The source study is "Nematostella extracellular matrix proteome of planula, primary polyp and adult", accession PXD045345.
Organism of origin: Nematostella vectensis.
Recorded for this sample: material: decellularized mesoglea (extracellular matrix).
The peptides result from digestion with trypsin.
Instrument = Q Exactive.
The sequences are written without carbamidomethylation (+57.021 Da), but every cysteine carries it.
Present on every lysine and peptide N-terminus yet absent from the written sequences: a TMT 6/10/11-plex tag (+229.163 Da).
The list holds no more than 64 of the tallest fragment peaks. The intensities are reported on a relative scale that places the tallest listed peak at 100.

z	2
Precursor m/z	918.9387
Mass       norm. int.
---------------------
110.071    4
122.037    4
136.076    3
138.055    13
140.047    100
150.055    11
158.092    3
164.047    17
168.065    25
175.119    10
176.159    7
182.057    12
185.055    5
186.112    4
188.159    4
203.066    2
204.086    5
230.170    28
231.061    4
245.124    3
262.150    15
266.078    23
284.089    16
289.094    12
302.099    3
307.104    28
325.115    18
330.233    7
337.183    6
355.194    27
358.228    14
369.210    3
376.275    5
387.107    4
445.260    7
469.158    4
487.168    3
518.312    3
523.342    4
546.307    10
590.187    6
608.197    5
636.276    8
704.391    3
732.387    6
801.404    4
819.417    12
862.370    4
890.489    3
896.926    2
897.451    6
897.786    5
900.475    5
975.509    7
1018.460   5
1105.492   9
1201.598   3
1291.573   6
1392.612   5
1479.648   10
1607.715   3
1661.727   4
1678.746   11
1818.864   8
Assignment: QSTWSVGPEMNESR (confidence 0.99)
Calculated monoisotopic mass: 1835.8675 Da | Backbone bonds with an ion: 9 of 13 | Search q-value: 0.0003 | Neutral mass: 1835.863 Da
Peak assignments:
| m/z | ion |
|---|---|
| 158.09 | y(1)-NH3+ |
| 175.12 | y(1)+ |
| 230.17 | whole tag |
| 245.12 | y(2)-NH3+ |
| 262.15 | y(2)+ |
| 330.23 | a(1)+ |
| 358.23 | b(1)+ |
| 445.26 | b(2)+ |
| 518.31 | a(3)+ |
| 546.31 | b(3)+ |
| 636.28 | y(5)+ |
| 704.39 | a(4)+ |
| 732.39 | b(4)+ |
| 801.40 | b(5)-H2O+ |
| 819.42 | b(5)+ |
| 862.37 | y(7)+ |
| 900.48 | b(6)-H2O+ |
| 975.51 | b(7)+ |
| 1018.46 | y(9)+ |
| 1105.49 | y(10)+ |
| 1201.60 | b(9)+ |
| 1291.57 | y(11)+ |
| 1392.61 | y(12)+ |
| 1479.65 | y(13)+ |